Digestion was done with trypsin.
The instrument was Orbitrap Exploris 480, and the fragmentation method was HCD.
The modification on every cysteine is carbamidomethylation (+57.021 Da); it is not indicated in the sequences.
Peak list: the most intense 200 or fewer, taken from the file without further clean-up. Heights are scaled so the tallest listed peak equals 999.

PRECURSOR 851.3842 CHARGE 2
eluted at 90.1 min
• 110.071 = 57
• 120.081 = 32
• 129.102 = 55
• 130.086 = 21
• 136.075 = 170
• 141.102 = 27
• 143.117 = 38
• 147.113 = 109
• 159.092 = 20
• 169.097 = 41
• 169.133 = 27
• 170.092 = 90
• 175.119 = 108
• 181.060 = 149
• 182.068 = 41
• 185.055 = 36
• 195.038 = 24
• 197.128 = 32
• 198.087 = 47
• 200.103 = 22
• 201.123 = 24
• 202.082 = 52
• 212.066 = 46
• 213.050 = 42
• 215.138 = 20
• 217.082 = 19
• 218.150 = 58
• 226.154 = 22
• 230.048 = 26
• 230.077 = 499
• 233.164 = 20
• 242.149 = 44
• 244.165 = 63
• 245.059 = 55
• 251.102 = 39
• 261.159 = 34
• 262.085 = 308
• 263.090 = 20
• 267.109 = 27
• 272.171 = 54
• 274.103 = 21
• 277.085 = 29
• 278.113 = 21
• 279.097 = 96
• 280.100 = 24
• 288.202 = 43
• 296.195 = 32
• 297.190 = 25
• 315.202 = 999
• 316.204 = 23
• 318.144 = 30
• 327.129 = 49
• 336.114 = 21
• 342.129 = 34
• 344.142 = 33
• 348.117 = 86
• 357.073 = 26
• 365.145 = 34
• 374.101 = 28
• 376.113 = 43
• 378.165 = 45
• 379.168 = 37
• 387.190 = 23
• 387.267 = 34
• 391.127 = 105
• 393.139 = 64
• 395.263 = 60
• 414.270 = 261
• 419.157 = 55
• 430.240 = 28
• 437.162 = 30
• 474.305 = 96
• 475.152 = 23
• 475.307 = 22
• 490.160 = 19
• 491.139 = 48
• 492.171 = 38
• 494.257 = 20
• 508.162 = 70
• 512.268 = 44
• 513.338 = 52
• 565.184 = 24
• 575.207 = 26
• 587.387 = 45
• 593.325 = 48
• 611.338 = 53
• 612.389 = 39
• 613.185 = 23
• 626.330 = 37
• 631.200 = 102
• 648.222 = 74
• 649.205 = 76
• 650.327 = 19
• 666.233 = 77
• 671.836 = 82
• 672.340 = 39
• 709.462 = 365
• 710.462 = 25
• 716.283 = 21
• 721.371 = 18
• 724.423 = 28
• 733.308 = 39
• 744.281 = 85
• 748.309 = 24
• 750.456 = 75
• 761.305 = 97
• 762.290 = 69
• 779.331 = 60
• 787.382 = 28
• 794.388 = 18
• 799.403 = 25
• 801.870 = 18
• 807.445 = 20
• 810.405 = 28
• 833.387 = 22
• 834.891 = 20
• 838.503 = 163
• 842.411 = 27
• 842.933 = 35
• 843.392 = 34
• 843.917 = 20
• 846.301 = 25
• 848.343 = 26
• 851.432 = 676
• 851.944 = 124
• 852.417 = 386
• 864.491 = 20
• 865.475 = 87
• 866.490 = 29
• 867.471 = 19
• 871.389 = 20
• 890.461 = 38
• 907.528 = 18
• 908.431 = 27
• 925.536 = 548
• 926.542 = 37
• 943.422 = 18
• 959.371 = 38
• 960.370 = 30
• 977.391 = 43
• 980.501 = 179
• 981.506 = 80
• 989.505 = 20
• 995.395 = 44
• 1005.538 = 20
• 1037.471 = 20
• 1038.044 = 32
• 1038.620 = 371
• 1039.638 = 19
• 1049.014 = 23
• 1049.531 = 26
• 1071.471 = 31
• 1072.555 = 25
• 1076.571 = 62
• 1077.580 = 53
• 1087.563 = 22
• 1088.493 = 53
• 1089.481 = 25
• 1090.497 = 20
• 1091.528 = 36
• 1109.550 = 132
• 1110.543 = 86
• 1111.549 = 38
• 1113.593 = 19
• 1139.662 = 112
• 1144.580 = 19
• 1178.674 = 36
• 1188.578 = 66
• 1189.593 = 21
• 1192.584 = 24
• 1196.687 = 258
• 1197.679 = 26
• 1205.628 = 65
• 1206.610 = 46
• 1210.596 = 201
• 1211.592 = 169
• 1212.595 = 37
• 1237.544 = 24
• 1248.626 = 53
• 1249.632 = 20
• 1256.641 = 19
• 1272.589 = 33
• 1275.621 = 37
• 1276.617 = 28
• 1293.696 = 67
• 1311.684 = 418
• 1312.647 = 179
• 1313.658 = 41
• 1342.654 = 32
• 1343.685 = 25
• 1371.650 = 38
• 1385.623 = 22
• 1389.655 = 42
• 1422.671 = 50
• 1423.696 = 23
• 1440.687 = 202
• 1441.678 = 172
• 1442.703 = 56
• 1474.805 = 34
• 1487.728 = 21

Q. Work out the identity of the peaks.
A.
175.12 → y1+
288.20 → y2+
387.27 → y3+
474.31 → y4+
587.39 → y5+
750.46 → y6+
865.48 → y7+
980.50 → y8+
1109.55 → y9+
1210.60 → y10+
1440.69 → y12+
262.09 → b2+
391.13 → b3+
492.17 → b4+
1091.53 → y9-H2O+
1192.58 → y10-H2O+
1422.67 → y12-H2O+
198.09 → b2-CH4SO+
245.06 → b2-NH3+
327.13 → b3-CH4SO+
374.10 → b3-NH3+
475.15 → b4-NH3+
575.21 → b5-H2O+
136.08 → imm(Y)
263.09 → b2+ isotope
475.31 → y4+ isotope
981.51 → y8+ isotope
1211.59 → y10+ isotope
1212.60 → y10+ 2nd isotope
1441.68 → y12+ isotope

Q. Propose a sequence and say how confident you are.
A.
  NM[Oxidation]ETTEDDYLSVIR [99%]